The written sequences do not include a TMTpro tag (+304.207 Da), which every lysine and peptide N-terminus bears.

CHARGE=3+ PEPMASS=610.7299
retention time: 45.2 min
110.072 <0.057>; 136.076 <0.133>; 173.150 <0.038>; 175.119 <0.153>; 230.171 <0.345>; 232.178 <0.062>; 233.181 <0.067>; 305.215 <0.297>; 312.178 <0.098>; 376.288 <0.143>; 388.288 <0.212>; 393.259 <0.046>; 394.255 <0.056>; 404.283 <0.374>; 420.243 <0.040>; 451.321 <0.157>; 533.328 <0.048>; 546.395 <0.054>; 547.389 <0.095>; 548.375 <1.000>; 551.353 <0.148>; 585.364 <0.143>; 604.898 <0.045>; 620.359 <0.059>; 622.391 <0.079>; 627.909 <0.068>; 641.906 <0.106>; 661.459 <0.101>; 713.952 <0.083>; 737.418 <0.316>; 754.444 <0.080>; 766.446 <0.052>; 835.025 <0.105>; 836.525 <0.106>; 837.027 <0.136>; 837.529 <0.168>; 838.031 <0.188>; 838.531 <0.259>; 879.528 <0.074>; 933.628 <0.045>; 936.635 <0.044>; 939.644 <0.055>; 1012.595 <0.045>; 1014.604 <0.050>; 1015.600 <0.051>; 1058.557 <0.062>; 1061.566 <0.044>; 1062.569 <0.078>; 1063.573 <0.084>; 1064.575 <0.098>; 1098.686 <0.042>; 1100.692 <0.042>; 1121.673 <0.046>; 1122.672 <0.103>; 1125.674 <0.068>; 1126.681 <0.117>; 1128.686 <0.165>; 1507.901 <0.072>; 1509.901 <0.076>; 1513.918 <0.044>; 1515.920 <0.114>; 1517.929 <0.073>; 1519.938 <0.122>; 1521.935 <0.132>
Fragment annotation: y1+ +K 451.321; y2+ +P 548.375; y3+ +L 661.459; y4++ +K 547.389; y5++ +D 604.898; y7++ +FA 713.952; b1+ +V 404.283; b2+ +F 551.353; b3+ +A 622.391; b4+ +D 737.418; b5++ +K 585.364; b6++ +L 641.906; a1+ 376.288; internal FADK 766.446; intact tag 305.215
Match: VFADKLPK - 99%
PTMs: only the fixed ones
Mass error: +4.5 ppm
Share of listed intensity explained: 41%
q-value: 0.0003
Neutral mass: 1829.168 Da
Residues the ladder does not order: none

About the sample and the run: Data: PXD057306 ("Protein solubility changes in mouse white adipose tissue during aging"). The analysed material came from Mus musculus. The study examines how protein solubility (the insoluble proteome) changes in mouse white adipose tissue with aging. Soluble and insoluble tissue fractions were labeled with 18-plex TMT, pooled into one mix, and analyzed as a series of basic pH reverse phase fractions. Sample conditions: run type: fraction series; material: white adipose tissue; fraction: basic pH reverse phase fraction 40. Protease: trypsin. Measured on Q Exactive HF (HCD).